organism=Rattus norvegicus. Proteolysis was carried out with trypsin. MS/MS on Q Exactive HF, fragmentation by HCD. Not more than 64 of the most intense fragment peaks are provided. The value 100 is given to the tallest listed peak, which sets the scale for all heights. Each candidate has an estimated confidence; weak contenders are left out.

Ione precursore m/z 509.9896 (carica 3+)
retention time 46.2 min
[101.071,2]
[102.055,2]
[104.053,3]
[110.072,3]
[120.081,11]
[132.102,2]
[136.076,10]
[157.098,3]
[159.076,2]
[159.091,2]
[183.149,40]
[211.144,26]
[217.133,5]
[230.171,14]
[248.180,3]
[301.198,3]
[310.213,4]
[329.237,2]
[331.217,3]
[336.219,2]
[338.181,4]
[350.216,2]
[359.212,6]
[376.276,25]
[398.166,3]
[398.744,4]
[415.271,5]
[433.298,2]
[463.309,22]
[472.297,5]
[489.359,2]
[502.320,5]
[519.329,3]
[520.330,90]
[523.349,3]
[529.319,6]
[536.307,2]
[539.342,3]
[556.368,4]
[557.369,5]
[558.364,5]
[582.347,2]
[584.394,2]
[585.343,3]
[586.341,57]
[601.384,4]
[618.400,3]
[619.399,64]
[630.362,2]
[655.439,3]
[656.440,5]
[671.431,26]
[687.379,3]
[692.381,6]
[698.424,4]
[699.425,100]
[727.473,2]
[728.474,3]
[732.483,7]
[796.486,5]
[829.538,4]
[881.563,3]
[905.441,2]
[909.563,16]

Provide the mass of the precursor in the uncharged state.
Using (m/z − 1.00728) × 3, the mass is 1526.947 Da.

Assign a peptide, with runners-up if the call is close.
(+229.16)-ELGGIPIVGSK(+229.16) - almost certain, 99%

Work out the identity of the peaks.
376.276 is y1; 463.309 is y2; 520.330 is y3; 619.399 is y4; 732.483 is y5; 829.538 is y6; 415.271 is y6(2+); 359.212 is b1; 472.297 is b2; 529.319 is b3; 586.341 is b4; 699.425 is b5; 909.563 is b7; 502.320 is y3-H2O; 601.384 is y4-H2O; 301.198 is y4-H2O(2+); 331.217 is a1; 671.431 is a5; 881.563 is a7; 157.098 is internal-VG; 183.149 is internal-IP-CO; 211.144 is internal-IP; 310.213 is internal-PIV; 102.055 is imm. E; 230.171 is intact tag